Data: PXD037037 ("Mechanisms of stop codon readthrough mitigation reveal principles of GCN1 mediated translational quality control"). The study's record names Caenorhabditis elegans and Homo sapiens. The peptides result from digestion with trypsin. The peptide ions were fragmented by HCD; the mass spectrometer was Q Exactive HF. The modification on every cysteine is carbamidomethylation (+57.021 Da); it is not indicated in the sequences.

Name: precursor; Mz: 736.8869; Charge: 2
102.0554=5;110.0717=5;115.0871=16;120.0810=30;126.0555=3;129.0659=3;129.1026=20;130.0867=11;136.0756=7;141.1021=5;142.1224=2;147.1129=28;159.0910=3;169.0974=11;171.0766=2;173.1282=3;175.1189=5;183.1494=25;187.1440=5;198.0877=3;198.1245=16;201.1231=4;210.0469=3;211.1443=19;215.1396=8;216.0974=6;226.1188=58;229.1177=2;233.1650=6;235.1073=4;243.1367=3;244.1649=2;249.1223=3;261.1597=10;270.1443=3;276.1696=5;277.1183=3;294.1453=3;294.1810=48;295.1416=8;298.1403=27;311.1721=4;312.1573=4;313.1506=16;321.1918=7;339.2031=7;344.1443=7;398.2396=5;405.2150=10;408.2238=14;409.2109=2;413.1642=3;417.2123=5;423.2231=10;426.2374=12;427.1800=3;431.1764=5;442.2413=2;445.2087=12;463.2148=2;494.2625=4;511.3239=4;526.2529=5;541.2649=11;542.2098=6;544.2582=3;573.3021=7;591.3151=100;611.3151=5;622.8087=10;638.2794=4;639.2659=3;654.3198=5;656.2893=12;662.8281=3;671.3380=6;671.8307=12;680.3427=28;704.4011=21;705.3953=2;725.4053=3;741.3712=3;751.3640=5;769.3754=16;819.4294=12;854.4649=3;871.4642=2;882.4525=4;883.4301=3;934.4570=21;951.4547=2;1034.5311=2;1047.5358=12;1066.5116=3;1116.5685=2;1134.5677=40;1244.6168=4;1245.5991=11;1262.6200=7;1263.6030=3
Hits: {"LPQSLDDIPAEFK": "99%"}
Elemental formula: C67H105N15O22
Precursor mass error: +2.3 ppm
Share of listed intensity explained: 82%
Bond coverage: 12 of 12
Neutral mass: 1471.759 Da
Fragment annotation: 591.3151 is y5, 226.1188 is internal-PQ, 294.1810 is y2, 1134.5677 is y10, 120.0810 is imm(F), 680.3427 is y12 2+, 147.1129 is y1, 298.1403 is internal-PAE, 183.1494 is a2, 704.4011 is y6, 934.4570 is y8, 129.1026 is y1-H2O, 211.1443 is b2, 198.1245 is internal-PQ-CO, 313.1506 is internal-PQS, 769.3754 is b7, 408.2238 is b4-H2O, 671.8307 is y12-NH3 2+, 445.2087 is internal-PAEF, 819.4294 is y7, 1047.5358 is y9, 656.2893 is internal-PQSLDD, 426.2374 is b4, 169.0974 is internal-PA, 130.0867 is y1-NH3, 1245.5991 is y11-NH3, 541.2649 is internal-PQSLD, 622.8087 is y11-H2O 2+, 423.2231 is y3, 405.2150 is y3-H2O, 295.1416 is internal-PQS-H2O, 339.2031 is b3, 1262.6200 is y11, 573.3021 is y5-H2O, 344.1443 is internal-LDD, 321.1918 is b3-H2O, 671.3380 is y12-H2O 2+, 216.0974 is internal-QS, 276.1696 is y2-H2O, 431.1764 is internal-SLDD, 102.0554 is imm(E), 141.1021 is internal-PA-CO, 398.2396 is a4, 751.3640 is b7-H2O, 882.4525 is b8, 201.1231 is internal-SL, 494.2625 is y4, 1244.6168 is y11-H2O, 198.0877 is internal-QS-H2O, 277.1183 is internal-EF, 249.1223 is internal-EF-CO, 173.1282 is internal-SL-CO, 854.4649 is a8, 409.2109 is b4-NH3, 1116.5685 is y10-H2O, 229.1177 is internal-LD